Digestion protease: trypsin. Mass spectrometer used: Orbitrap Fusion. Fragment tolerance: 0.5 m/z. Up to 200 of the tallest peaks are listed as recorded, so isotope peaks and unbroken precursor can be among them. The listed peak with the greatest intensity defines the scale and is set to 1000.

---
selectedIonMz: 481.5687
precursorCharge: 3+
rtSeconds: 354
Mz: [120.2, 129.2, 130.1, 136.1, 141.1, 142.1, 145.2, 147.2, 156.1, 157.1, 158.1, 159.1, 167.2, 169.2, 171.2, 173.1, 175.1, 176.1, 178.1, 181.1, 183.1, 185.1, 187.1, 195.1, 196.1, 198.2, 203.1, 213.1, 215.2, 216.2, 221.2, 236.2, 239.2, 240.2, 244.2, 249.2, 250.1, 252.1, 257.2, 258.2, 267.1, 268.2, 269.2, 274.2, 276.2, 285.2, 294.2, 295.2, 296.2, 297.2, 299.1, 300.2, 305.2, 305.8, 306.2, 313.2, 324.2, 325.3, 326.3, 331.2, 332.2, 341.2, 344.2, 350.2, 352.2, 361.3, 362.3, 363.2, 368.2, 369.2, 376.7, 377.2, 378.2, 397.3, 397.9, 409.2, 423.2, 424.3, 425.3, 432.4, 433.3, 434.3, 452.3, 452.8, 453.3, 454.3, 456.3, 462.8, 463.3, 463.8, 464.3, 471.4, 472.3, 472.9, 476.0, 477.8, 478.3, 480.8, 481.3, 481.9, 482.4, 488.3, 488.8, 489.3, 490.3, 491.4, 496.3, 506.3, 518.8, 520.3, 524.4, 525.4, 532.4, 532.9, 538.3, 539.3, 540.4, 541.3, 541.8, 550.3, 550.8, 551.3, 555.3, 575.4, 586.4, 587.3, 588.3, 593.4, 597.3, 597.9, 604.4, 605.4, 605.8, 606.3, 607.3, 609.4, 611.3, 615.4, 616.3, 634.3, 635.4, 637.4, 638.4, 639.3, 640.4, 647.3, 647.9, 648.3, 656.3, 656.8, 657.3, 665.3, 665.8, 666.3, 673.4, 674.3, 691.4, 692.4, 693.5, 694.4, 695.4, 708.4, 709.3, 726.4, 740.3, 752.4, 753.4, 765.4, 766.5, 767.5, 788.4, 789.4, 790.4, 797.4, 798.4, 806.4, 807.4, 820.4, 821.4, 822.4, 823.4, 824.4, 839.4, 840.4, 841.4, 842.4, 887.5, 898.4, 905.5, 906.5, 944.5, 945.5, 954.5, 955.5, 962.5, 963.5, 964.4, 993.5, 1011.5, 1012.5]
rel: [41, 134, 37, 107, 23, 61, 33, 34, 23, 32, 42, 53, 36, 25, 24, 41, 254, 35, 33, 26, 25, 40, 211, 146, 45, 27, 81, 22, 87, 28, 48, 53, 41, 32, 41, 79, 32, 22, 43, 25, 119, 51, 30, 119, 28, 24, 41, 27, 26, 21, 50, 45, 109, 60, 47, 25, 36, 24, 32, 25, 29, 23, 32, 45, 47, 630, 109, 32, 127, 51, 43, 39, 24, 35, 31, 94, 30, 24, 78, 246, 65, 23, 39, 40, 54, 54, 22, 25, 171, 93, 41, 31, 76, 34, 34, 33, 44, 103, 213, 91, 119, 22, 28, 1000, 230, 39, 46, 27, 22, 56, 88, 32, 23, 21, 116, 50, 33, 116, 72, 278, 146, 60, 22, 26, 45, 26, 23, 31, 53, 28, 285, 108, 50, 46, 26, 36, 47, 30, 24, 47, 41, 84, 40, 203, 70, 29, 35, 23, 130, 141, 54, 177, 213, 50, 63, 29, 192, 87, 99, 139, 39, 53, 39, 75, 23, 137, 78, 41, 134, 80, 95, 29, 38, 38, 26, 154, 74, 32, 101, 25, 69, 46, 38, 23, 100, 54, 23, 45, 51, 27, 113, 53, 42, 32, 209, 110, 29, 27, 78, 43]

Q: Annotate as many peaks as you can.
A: 175.1 [y1 +R] | 274.2 [y2 +V] | 361.3 [y3 +S] | 432.4 [y4 +A] | 489.3 [y5 +G] | 604.4 [y6 +D] | 691.4 [y7 +S] | 806.4 [y8 +D] | 905.5 [y9 +V] | 962.5 [y10 +G] | 550.3 [y11 2+ +H] | 665.3 [y13 2+ +TE] | 215.2 [b2 +IT] | 538.3 [b5 +EHG] | 637.4 [b6 +V] | 752.4 [b7 +D] | 839.4 [b8 +S] | 954.5 [b9 +D] | 1011.5 [b10 +G] | 788.4 [y8-H2O] | 944.5 [y10-H2O] | 463.3 [b4-H2O] | 821.4 [b8-H2O] | 187.1 [a2] | 362.3 [y3 M+1] | 433.3 [y4 M+1] | 490.3 [y5 M+1] | 539.3 [b5 M+1] | 605.4 [y6 M+1] | 638.4 [b6 M+1] | 692.4 [y7 M+1] | 753.4 [b7 M+1] | 807.4 [y8 M+1] | 822.4 [b8-H2O M+1] | 840.4 [b8 M+1] | 906.5 [y9 M+1] | 955.5 [b9 M+1] | 963.5 [y10 M+1] | 1012.5 [b10 M+1]

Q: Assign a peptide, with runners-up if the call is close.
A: ITEHGVDSDGASVR 0.99